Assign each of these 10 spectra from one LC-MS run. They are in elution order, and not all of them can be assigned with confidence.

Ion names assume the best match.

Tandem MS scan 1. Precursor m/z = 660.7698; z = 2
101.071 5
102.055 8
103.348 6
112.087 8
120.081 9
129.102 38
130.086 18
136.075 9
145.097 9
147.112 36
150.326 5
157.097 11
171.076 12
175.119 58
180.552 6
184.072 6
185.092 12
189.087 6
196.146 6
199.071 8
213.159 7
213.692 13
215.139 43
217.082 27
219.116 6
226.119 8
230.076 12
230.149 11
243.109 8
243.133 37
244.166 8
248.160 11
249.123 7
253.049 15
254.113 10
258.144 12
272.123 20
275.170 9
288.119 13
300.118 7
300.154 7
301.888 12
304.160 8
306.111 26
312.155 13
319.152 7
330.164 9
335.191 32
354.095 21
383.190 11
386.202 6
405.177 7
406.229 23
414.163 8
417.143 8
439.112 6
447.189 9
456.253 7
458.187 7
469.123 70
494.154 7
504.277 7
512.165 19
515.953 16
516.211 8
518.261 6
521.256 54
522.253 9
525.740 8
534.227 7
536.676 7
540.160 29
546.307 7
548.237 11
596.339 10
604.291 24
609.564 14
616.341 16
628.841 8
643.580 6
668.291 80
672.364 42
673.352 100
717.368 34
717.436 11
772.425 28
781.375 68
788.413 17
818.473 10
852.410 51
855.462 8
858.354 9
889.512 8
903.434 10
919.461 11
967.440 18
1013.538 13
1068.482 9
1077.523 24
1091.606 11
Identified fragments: 147.112 [y1 +K] | 248.160 [y2 +T] | 335.191 [y3 +S] | 406.229 [y4 +A] | 521.256 [y5 +D] | 668.291 [y6 +M[Oxidation]] | 781.375 [y7 +L] | 852.410 [y8 +A] | 967.440 [y9 +D] | 1068.482 [y10 +T] | 253.049 [b2 +TC[Trioxidation]] | 354.095 [b3 +T] | 469.123 [b4 +D] | 540.160 [b5 +A] | 129.102 [y1-H2O] | 130.086 [y1-NH3] | 230.149 [y2-H2O] | 604.291 [y6-CH4SO] | 788.413 [y8-CH4SO] | 525.740 [y10-H2O²⁺] | 512.165 [a5] | 288.119 [TDA internal] | 300.154 [DAL internal] | 439.112 [C[Trioxidation]TDA internal] | 447.189 [DALM[Oxidation] internal]
Proposed sequence: TC[Trioxidation]TDALM[Oxidation]DASTK
How sure: probable

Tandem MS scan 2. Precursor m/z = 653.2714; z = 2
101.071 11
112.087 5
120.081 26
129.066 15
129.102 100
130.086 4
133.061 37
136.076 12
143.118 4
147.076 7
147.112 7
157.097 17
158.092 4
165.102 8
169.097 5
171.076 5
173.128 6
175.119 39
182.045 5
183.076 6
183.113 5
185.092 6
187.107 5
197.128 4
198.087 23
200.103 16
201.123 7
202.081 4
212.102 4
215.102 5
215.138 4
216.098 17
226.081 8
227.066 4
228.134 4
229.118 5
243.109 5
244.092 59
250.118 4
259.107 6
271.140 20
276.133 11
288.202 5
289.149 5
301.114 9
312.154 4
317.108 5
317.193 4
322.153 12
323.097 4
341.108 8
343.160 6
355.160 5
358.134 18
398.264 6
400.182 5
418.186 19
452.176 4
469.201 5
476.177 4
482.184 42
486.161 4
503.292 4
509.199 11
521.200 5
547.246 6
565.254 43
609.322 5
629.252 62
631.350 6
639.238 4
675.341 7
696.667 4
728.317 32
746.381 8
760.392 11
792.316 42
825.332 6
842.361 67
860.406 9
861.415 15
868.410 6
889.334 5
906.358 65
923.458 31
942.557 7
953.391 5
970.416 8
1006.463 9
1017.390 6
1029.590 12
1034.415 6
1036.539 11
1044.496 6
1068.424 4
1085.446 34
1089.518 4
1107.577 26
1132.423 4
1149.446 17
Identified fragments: 175.119 [y1 +R] | 322.153 [y2 +M[Oxidation]] | 482.184 [y3 +C[Carbamidomethyl]] | 629.252 [y4 +F] | 792.316 [y5 +Y] | 906.358 [y6 +N] | 1034.415 [y7 +Q] | 1149.446 [y8 +N[Deamidated]] | 157.097 [b2 +GV] | 400.182 [b4 +N[Deamidated]Q] | 158.092 [y1-NH3] | 418.186 [y3-CH4SO] | 565.254 [y4-CH4SO] | 728.317 [y5-CH4SO] | 842.361 [y6-CH4SO] | 889.334 [y6-NH3] | 970.416 [y7-CH4SO] | 1017.390 [y7-NH3] | 509.199 [y7-NH3²⁺] | 1085.446 [y8-CH4SO] | 1132.423 [y8-NH3] | 129.102 [a2] | 343.160 [VN[Deamidated]Q internal] | 358.134 [N[Deamidated]QN internal] | 521.200 [N[Deamidated]QNY internal] | 101.071 [immonium Q] | 112.087 [immonium R-NH3] | 120.081 [immonium F] | 136.076 [immonium Y]
Proposed sequence: GVN[Deamidated]QNYFC[Carbamidomethyl]M[Oxidation]R
How sure: probable
Other possibilities: GVNQ[Deamidated]NYFC[Carbamidomethyl]M[Oxidation]R - outside chance
The site of the modification is ambiguous.

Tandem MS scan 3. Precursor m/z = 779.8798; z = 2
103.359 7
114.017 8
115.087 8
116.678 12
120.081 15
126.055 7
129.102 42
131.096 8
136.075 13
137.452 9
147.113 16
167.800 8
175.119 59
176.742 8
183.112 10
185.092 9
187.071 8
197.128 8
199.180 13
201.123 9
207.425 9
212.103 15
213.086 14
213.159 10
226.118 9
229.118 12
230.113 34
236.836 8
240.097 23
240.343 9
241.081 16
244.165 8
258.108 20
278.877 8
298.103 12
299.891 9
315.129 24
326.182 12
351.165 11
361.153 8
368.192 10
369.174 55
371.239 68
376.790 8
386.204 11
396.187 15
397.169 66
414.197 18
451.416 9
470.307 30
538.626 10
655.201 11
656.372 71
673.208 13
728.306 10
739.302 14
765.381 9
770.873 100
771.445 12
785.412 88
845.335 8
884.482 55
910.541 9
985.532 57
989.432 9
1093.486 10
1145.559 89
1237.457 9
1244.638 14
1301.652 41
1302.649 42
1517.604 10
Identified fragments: nothing assigned
Proposed sequence: unassigned

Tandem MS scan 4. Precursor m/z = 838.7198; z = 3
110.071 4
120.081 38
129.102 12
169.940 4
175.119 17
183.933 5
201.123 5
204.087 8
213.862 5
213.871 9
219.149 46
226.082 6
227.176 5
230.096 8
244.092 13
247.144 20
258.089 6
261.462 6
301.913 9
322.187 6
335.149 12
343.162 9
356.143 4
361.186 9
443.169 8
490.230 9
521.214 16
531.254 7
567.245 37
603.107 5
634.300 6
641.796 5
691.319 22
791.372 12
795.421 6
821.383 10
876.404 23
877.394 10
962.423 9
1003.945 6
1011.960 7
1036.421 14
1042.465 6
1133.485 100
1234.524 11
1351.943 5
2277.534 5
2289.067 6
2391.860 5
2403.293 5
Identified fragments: 175.119 [y1 +R] | 335.149 [y2 +C[Carbamidomethyl]] | 521.214 [y4 +GE] | 634.300 [y5 +L] | 691.319 [y6 +G] | 876.404 [y8 +GQ] | 1036.421 [y9 +C[Carbamidomethyl]] | 877.394 [b7] | 343.162 [NEV internal] | 120.081 [immonium F]
Proposed sequence: FLNEVNC[Carbamidomethyl]KSSGQIC[Carbamidomethyl]GQGLGEC[Carbamidomethyl]R via the M+1 peak
How sure: probable

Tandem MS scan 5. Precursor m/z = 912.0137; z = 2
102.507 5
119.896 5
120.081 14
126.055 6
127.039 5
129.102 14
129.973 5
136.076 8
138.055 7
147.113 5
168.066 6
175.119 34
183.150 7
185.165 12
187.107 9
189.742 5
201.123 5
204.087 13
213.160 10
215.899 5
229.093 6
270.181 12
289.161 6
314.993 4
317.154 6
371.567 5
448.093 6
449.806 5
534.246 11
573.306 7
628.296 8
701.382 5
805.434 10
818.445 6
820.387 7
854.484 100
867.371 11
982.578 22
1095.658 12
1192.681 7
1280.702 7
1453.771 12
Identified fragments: 175.119 [y1 +R] | 289.161 [y2 +N] | 573.306 [y5 +GQV] | 854.484 [y8 +PLA] | 982.578 [y9 +K] | 1095.658 [y10 +L] | 1453.771 [y13 +DEN] | 805.434 [y15²⁺ +GV] | 213.160 [b2 +IV] | 270.181 [b3 +G] | 1192.681 [y11-NH3] | 185.165 [a2]
Proposed sequence: IVGVDENLKPLAGQVNR via the M+1 peak
How sure: secure

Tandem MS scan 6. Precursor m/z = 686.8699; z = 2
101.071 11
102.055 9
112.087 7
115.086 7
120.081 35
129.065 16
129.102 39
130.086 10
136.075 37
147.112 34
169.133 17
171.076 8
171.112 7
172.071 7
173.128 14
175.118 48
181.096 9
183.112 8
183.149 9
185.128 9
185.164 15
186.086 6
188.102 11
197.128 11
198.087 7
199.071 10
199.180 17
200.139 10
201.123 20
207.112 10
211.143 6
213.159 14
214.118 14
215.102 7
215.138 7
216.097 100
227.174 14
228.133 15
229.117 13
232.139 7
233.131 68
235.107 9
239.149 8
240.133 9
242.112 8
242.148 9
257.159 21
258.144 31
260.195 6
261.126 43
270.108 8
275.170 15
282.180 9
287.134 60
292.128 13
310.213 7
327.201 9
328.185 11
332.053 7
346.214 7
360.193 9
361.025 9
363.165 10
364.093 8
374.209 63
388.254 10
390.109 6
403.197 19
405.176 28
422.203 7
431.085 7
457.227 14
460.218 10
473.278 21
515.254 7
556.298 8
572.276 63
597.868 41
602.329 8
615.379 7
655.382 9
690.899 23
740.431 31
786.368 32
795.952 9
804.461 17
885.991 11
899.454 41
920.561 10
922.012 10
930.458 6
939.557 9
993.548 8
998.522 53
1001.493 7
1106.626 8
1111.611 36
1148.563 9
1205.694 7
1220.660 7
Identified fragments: 175.118 [y1 +R] | 515.254 [y4 +PQD] | 572.276 [y5 +G] | 786.368 [y7 +VD] | 899.454 [y8 +L] | 998.522 [y9 +V] | 1111.611 [y10 +I] | 261.126 [b2 +M[Oxidation]I] | 374.209 [b3 +I] | 473.278 [b4 +V] | 197.128 [b2-CH4SO] | 310.213 [b3-CH4SO] | 233.131 [a2] | 346.214 [a3] | 270.108 [DGP internal] | 328.185 [LVD internal] | 101.071 [immonium Q] | 112.087 [immonium R-NH3]
Proposed sequence: M[Oxidation]IIVLVDGPQDR via the M+1 peak
How sure: secure

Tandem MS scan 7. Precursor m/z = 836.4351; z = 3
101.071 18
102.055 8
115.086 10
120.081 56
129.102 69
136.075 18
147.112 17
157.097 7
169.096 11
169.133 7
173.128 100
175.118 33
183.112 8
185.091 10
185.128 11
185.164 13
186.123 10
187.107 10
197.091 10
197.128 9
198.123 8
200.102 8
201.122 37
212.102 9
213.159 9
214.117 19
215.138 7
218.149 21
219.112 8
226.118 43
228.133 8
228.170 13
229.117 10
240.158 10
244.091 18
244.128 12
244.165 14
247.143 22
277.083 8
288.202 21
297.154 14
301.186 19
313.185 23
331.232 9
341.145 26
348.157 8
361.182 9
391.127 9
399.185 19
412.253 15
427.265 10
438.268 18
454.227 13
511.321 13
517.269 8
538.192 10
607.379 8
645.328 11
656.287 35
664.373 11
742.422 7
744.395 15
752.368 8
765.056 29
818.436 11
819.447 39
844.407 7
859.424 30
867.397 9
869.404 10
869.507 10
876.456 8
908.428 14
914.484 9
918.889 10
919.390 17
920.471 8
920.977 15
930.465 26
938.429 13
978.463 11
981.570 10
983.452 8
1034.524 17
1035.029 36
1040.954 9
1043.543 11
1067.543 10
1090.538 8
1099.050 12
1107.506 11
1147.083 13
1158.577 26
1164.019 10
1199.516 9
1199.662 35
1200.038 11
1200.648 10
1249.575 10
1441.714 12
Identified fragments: 147.112 [y1 +K] | 218.149 [y2 +A] | 331.232 [y3 +I] | 607.379 [y5 +YL] | 869.507 [y7 +YV] | 819.447 [y14²⁺] | 920.471 [y16²⁺ +SD] | 1034.524 [y18²⁺ +DL] | 1147.083 [y20²⁺ +PQ] | 765.056 [y20³⁺] | 214.117 [b2 +VN] | 869.404 [b8] | 129.102 [y1-H2O] | 201.122 [y2-NH3] | 197.091 [b2-NH3] | 1249.575 [b12-NH3] | 186.123 [a2] | 101.071 [immonium Q] | 136.075 [immonium Y] | 920.977 [y16²⁺ iso1] | 1035.029 [y18²⁺ iso1]
Proposed sequence: VNPQDLSDPNSVDKQYVYLIAK via the M+1 peak
How sure: probable

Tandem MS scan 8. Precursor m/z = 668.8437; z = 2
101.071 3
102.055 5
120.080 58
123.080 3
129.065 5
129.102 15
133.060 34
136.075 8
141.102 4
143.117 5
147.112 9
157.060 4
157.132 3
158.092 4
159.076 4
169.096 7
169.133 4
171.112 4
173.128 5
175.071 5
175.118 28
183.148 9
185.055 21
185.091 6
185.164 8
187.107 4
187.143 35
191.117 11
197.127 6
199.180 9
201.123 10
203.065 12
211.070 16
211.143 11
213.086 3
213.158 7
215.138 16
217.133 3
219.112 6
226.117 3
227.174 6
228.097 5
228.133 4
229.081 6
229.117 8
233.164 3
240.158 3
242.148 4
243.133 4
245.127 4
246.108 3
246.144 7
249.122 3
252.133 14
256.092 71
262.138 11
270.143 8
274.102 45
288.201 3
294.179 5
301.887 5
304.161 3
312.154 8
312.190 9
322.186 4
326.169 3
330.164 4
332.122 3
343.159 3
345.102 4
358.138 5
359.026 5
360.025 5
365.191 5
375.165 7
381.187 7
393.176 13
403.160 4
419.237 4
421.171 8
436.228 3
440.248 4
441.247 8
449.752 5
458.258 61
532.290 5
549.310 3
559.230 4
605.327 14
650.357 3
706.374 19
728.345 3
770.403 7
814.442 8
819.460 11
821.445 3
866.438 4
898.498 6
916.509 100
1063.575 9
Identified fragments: 147.112 [y1 +K] | 262.138 [y2 +D] | 458.258 [y4 +PV] | 605.327 [y5 +F] | 706.374 [y6 +T] | 819.460 [y7 +L] | 916.509 [y8 +P] | 1063.575 [y9 +F] | 532.290 [y9²⁺] | 203.065 [b2 +N[Deamidated]S] | 274.102 [b3 +A] | 421.171 [b4 +F] | 129.102 [y1-H2O] | 440.248 [y4-H2O] | 898.498 [y8-H2O] | 449.752 [y8-H2O²⁺] | 185.055 [b2-H2O] | 256.092 [b3-H2O] | 403.160 [b4-H2O] | 175.071 [a2] | 246.108 [a3] | 393.176 [a4] | 159.076 [SA internal] | 169.133 [PV-CO internal] | 183.148 [PL-CO internal] | 187.143 [LT-CO internal] | 191.117 [AF-CO internal] | 197.127 [PV internal] | 211.143 [PL internal] | 215.138 [LT internal] | 217.133 [FP-CO internal] | 219.112 [AF internal] | 245.127 [FP internal] | 249.122 [TF internal] | 294.179 [PLT-H2O internal] | 312.154 [PVD internal] | 312.190 [PLT internal] | 120.080 [immonium F]
Proposed sequence: N[Deamidated]SAFPLTFPVDK
How sure: secure

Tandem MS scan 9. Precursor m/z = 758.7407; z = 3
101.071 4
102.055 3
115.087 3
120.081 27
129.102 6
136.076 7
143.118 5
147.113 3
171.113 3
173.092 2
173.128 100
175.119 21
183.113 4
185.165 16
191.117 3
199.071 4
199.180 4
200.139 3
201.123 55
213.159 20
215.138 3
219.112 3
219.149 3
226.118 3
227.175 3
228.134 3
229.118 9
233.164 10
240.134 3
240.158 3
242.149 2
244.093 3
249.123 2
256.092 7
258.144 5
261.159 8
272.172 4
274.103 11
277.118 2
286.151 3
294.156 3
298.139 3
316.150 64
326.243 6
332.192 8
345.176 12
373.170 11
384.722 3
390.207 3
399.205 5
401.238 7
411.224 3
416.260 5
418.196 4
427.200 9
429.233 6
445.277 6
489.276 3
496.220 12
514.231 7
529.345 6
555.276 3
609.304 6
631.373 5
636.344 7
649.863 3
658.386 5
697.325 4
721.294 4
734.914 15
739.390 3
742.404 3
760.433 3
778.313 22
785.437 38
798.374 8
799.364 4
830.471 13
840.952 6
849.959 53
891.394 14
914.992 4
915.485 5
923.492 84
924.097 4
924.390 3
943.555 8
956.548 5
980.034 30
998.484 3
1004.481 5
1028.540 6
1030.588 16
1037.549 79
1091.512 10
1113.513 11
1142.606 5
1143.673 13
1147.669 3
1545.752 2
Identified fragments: 175.119 [y1 +R] | 416.260 [y3 +LQ] | 529.345 [y4 +L] | 658.386 [y5 +E] | 956.548 [y8 +GIQ] | 1142.606 [y10 +GE] | 649.863 [y11²⁺ +R] | 734.914 [y13²⁺ +GI] | 785.437 [y14²⁺ +T] | 849.959 [y15²⁺ +E] | 923.492 [y16²⁺ +F] | 980.034 [y17²⁺ +L] | 1037.549 [y18²⁺ +N[Deamidated]] | 201.123 [b2 +SL] | 316.150 [b3 +N[Deamidated]] | 429.233 [b4 +L] | 286.151 [y2-NH3] | 384.722 [y6-H2O²⁺] | 840.952 [y15-H2O²⁺] | 1028.540 [y18-H2O²⁺] | 183.113 [b2-H2O] | 298.139 [b3-H2O] | 411.224 [b4-H2O] | 173.128 [a2] | 401.238 [a4] | 143.118 [GI-CO internal] | 171.113 [GI internal] | 199.180 [LL-CO internal] | 227.175 [LL internal] | 229.118 [LN[Deamidated] internal] | 233.164 [LF-CO internal] | 242.149 [IQ internal] | 244.093 [GEG internal] | 249.123 [FE-CO internal] | 261.159 [LF internal] | 277.118 [FE internal] | 101.071 [immonium Q] | 102.055 [immonium E] | 120.081 [immonium F]
Proposed sequence: SLN[Deamidated]LFETGIRGEGIQELLQR
How sure: secure

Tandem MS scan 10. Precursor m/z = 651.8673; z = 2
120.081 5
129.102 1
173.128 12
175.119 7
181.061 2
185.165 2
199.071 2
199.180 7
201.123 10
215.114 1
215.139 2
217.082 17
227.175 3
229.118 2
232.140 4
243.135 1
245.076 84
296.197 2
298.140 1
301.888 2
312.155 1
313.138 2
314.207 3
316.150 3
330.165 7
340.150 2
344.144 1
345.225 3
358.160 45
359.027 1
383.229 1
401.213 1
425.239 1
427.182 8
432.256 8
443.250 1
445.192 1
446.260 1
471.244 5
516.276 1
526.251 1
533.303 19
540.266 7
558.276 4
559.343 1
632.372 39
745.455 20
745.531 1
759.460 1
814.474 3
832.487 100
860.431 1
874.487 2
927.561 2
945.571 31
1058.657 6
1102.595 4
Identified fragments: 175.119 [y1 +R] | 232.140 [y2 +G] | 345.225 [y3 +L] | 432.256 [y4 +S] | 533.303 [y5 +T] | 632.372 [y6 +V] | 745.455 [y7 +I] | 832.487 [y8 +S] | 945.571 [y9 +I] | 1058.657 [y10 +L] | 245.076 [b2 +N[Deamidated]E] | 358.160 [b3 +L] | 471.244 [b4 +I] | 558.276 [b5 +S] | 215.114 [y2-NH3] | 516.276 [y5-NH3] | 814.474 [y8-H2O] | 927.561 [y9-H2O] | 340.150 [b3-H2O] | 540.266 [b5-H2O] | 217.082 [a2] | 330.165 [a3] | 443.250 [a4] | 173.128 [IS-CO internal] | 199.180 [LI-CO internal] | 201.123 [IS internal] | 215.139 [EL-CO internal] | 227.175 [LI internal] | 243.135 [EL internal] | 296.197 [LIS-H2O internal] | 314.207 [LIS internal]
Proposed sequence: N[Deamidated]ELISIVTSLGR
How sure: secure

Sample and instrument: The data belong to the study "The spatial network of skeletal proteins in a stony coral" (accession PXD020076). Taxonomy: Stylophora pistillata. Bleached skeletal powder cross-linked with BS3 (5 or 10 mM), decalcified in 0.5 M EDTA into soluble and insoluble fractions, SDS-PAGE stacked, in-gel trypsin digestion; C18 reversed-phase LC-MS/MS on Q Exactive HF, cross-link search. Conditions of this sample: material: skeleton (cleaned skeletal powder); treatment: BS3 cross-linking; extract: EDTA-insoluble skeletal organic matrix. Proteolytic enzyme: trypsin. Acquisition was done on Q Exactive HF.